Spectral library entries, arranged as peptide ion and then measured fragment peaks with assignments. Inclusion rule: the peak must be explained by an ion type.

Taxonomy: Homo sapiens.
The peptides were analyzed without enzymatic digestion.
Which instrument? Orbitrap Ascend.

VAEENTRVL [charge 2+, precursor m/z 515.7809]
[132.102,2] [y1]
[143.118,26] [a2]
[171.113,16] [b2]
[173.092,4] [int(AE-CO)]
[201.087,4] [int(AE)]
[216.098,2] [int(NT)]
[231.171,3] [y2]
[241.082,2] [int(EE-H2O)]
[259.093,2] [int(EE)]
[300.156,4] [b3]
[387.271,6] [y3]
[488.319,10] [y4]
[602.359,27] [y5]
[713.396,5] [y6-H2O]
[731.405,42] [y6]
[800.387,10] [b7]
[842.435,12] [y7-H2O]
[860.448,100] [y7]
[913.474,2] [y8-H2O]
[931.493,66] [y8]
Conf.: high, 99%

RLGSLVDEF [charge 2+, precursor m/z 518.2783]
[120.081,41] [imm. F]
[166.087,35] [y1]
[215.103,5] [int(VD)]
[217.082,10] [int(DE-CO)]
[245.077,22] [int(DE)]
[277.119,20] [y2-H2O]
[295.129,2] [y2]
[344.146,2] [int(VDE)]
[392.146,4] [y3-H2O]
[396.235,1] [b4-H2O]
[410.156,1] [y3]
[414.246,4] [b4]
[499.336,9] [a5]
[527.331,35] [b5]
[598.405,23] [a6]
[626.399,58] [b6]
[723.417,2] [b7-H2O]
[724.398,3] [b7-NH3]
[741.426,100] [b7]
[842.475,15] [a8]
[852.460,1] [b8-H2O]
[870.469,90] [b8]
Conf.: high, 99%

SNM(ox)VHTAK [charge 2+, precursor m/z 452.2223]
[110.071,19] [imm. H]
[129.102,100] [y1-H2O]
[130.087,58] [y1-NH3]
[147.113,32] [y1]
[185.057,22] [b2-NH3]
[202.083,34] [b2]
[218.150,46] [y2]
[319.198,45] [y3]
[349.118,40] [b3]
[400.194,23] [y7-NH3^2]
[408.707,32] [y7^2]
[420.223,67] [precursor-CH4SO^2]
[438.247,22] [y4-H2O]
[456.258,78] [y4]
[555.326,52] [y5]
[638.366,44] [y6-CH4SO]
[702.361,74] [y6]
Conf.: high, 99%

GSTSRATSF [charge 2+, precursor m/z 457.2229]
[117.066,8] [a2]
[120.081,74] [imm. F]
[166.087,67] [y1]
[253.119,40] [y2]
[376.193,17] [y7-H2O^2]
[489.242,12] [b5]
[560.280,14] [b6]
[581.305,13] [y5]
[633.332,19] [a7]
[643.319,11] [b7-H2O]
[661.328,37] [b7]
[668.337,73] [y6]
[720.365,22] [a8]
[730.347,21] [b8-H2O]
[748.360,53] [b8]
[769.385,100] [y7]
Conf.: high, 99%

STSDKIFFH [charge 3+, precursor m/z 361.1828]
[110.071,43] [imm. H]
[120.081,29] [imm. F]
[156.077,100] [y1]
[161.092,12] [a2]
[189.088,8] [b2]
[244.130,5] [int(DK)]
[285.134,7] [y2-H2O]
[303.145,22] [y2]
[337.686,4] [y5-NH3^2]
[403.713,4] [y6^2]
[432.205,5] [y3-H2O]
[444.247,5] [int(SDKI)]
[450.213,38] [y3]
[497.752,4] [y8^2]
[536.324,6] [int(KIFF)]
[563.300,24] [y4]
[691.394,23] [y5]
[893.453,29] [y7]
Conf.: high, 99%